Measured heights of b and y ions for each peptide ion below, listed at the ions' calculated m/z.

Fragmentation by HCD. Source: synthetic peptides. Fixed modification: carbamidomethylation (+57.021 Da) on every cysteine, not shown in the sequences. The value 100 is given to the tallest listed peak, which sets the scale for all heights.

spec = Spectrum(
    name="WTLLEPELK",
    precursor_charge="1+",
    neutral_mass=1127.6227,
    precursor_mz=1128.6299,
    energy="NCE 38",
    msms=[(147.113, 21, "y1"), (260.197, 75, "y2"), (288.134, 44, "b2"), (389.239, 11, "y3"), (401.218, 15, "b3"), (486.292, 100, "y4"), (514.302, 6, "b4"), (615.335, 7, "y5")]
)

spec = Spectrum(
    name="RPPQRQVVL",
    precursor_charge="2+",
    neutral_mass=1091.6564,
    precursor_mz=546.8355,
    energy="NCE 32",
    msms=[(132.102, 4, "y1"), (231.170, 8, "y2"), (254.161, 8, "b2"), (318.190, 21, "b5++"), (382.220, 13, "b6++"), (420.259, 5, "y7++"), (431.754, 14, "b7++"), (468.785, 33, "y8++"), (481.288, 37, "b8++"), (635.374, 5, "b5"), (839.510, 22, "y7"), (936.562, 100, "y8")]
)

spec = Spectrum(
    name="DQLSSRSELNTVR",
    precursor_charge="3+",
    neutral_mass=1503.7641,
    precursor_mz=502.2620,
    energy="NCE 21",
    msms=[(175.119, 1, "y1"), (244.093, 32, "b2"), (245.143, 1, "y4++"), (274.187, 1, "y2"), (301.685, 1, "y5++"), (344.175, 1, "b6++"), (357.177, 6, "b3"), (375.235, 1, "y3"), (387.691, 1, "b7++"), (444.209, 1, "b4"), (452.212, 1, "b8++"), (487.773, 1, "y8++"), (489.278, 5, "y4"), (508.754, 1, "b9++"), (531.289, 8, "y9++"), (574.805, 60, "y10++"), (602.362, 3, "y5"), (616.299, 1, "b11++"), (631.347, 100, "y11++"), (695.376, 1, "y12++"), (731.405, 1, "y6"), (774.374, 1, "b7"), (818.437, 1, "y7"), (903.417, 1, "b8"), (1016.501, 1, "b9")]
)

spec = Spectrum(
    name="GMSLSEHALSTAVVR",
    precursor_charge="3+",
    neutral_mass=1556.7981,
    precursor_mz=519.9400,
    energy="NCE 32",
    msms=[(175.119, 9, "y1"), (189.069, 15, "b2"), (274.187, 3, "y2"), (276.101, 7, "b3"), (373.256, 7, "y3"), (444.293, 9, "y4"), (477.280, 26, "y9++"), (541.801, 6, "y10++"), (545.341, 11, "y5"), (585.317, 32, "y11++"), (632.373, 32, "y6"), (641.859, 17, "y12++"), (685.375, 100, "y13++"), (745.457, 26, "y7"), (813.356, 2, "b8"), (816.494, 27, "y8"), (926.440, 2, "b9"), (953.553, 10, "y9"), (1082.595, 2, "y10"), (1169.627, 3, "y11")]
)